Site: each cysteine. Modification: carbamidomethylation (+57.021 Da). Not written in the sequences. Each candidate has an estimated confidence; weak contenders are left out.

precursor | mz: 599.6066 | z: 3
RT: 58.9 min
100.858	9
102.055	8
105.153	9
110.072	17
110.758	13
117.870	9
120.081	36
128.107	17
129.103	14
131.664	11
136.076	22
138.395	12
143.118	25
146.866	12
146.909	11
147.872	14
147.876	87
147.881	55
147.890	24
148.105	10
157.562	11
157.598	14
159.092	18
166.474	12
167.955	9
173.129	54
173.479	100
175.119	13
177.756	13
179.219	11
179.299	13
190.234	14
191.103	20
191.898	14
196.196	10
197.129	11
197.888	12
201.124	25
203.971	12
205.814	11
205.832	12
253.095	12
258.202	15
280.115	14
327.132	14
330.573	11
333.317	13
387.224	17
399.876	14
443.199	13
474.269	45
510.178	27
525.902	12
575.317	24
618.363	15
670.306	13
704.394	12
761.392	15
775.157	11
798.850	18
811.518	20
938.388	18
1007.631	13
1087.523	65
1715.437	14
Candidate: VTPCHDPNDWTLGER, 0.99
Molecular formula: C76H113N23O26S | Monoisotopic mass: 1795.7948 Da | Explained intensity: 28% | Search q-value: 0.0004 | Protein match: Valine--tRNA ligase (valS, Q72E47) | Protein's organism: Nitratidesulfovibrio vulgaris | Stretches of unproven order: V1-T2, P3-C4, H5-D6, P7-D9, L12-E14
Ion assignments:
1087.523 y9
173.129 a2
474.269 y4
510.178 internal PCHD
201.124 b2
575.317 y5
798.850 y13^2
159.092 imm W
110.072 imm H
761.392 y6
327.132 internal DPN
175.119 y1
670.306 y11^2
102.055 imm E

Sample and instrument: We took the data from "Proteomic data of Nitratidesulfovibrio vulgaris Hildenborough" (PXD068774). Species: Nitratidesulfovibrio vulgaris str. Hildenborough. Conditions of this sample: strain: Hildenborough DSM 644; material: whole cell pellet; treatment: no sulfamethoxazole; dose: 0 µM; medium: hydrogen, acetate, sulfate; time: day 31, late stationary phase; extract: tryptic digest of crude extract. Protease used: trypsin. Setup: Orbitrap Fusion, HCD.